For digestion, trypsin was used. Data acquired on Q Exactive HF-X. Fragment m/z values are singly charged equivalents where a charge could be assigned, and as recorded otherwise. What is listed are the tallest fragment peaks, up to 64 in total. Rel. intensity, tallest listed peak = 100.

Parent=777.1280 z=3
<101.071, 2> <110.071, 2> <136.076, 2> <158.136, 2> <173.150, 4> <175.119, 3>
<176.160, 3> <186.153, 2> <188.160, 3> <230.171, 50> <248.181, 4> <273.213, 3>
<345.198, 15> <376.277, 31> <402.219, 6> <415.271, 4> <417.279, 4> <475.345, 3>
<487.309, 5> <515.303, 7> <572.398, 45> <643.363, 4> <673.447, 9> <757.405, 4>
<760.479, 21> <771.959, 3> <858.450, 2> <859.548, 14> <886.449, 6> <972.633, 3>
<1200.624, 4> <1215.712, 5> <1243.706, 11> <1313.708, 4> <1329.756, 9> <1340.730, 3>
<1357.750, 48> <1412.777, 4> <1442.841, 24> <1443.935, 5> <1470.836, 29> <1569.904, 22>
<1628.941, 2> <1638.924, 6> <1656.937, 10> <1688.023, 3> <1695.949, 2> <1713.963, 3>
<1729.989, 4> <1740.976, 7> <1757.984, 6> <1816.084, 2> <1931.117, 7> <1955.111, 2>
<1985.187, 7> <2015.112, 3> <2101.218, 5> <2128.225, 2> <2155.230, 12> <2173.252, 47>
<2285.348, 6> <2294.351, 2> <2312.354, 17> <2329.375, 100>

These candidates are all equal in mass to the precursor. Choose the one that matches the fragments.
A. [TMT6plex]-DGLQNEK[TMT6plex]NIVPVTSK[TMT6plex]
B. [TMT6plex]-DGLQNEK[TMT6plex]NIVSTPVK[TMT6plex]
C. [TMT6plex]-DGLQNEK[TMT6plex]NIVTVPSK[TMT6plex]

Answer: B
Compare the matched b and y ions: 16 for A, 21 for B and 16 for C.

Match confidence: very strong
Annotated peaks: 101.071: imm. Q | 230.171: intact tag | 345.198: b1 | 376.277: y1 | 402.219: b2 | 475.345: y2 | 487.309: a3 | 515.303: b3 | 572.398: y3 | 643.363: b4 | 673.447: y4 | 757.405: b5 | 760.479: y5 | 858.450: a6 | 859.548: y6 | 886.449: b6 | 972.633: y7 | 1215.712: a7 | 1243.706: b7 | 1329.756: a8 | 1340.730: b8-NH3 | 1357.750: b8 | 1442.841: a9 | 1443.935: y9 | 1470.836: b9 | 1569.904: b10 | 1628.941: a11 | 1638.924: b11-H2O | 1656.937: b11 | 1729.989: a12 | 1757.984: b12 | 1985.187: y14 | 2329.375: p